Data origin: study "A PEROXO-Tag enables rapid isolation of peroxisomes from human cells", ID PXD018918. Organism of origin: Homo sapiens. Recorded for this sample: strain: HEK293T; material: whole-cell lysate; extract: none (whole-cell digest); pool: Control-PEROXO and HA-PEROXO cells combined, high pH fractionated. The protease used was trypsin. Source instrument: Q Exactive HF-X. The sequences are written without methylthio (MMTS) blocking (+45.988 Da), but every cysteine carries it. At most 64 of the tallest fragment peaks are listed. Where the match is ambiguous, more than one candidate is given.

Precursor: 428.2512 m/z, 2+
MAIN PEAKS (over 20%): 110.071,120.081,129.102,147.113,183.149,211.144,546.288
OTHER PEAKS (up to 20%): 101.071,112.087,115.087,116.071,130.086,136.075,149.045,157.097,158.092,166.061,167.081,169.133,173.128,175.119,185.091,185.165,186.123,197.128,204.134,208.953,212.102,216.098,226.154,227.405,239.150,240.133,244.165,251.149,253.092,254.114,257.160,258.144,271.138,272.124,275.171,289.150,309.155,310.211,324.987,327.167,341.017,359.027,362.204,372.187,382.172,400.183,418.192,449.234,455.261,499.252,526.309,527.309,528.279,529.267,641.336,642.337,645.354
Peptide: PLVPSSQK 0.99
Modified residues: none | Precursor mass error: +2.0 ppm | Matched intensity: 60% | Backbone bonds with an ion: 6 of 7 | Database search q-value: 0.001 | Protein match: Ubiquitin-conjugating enzyme E2 R1 (CDC34, P49427) | Protein's organism: Homo sapiens | Neutral mass: 854.488 Da | Residues whose order the peaks leave open: P1-L2
Peak annotations: a2 at 183.149 | b2 at 211.144 | y5 at 546.288 | y1-H2O at 129.102 | y1 at 147.113 | y1-NH3 at 130.086 | y3 at 362.204 | internal-PS at 185.091 | y2 at 275.171 | internal-PSSQ at 400.183 | y2-NH3 at 258.144 | y4 at 449.234 | internal-PSS-H2O at 254.114 | internal-PS-H2O at 167.081 | y2-H2O at 257.160 | y6 at 645.354 | internal-SQ at 216.098 | internal-VP-CO at 169.133 | imm(Q) at 101.071 | internal-VP at 197.128 | internal-PSS at 272.124 | internal-PS-CO at 157.097 | b3 at 310.211 | y5-H2O at 528.279 | y5-NH3 at 529.267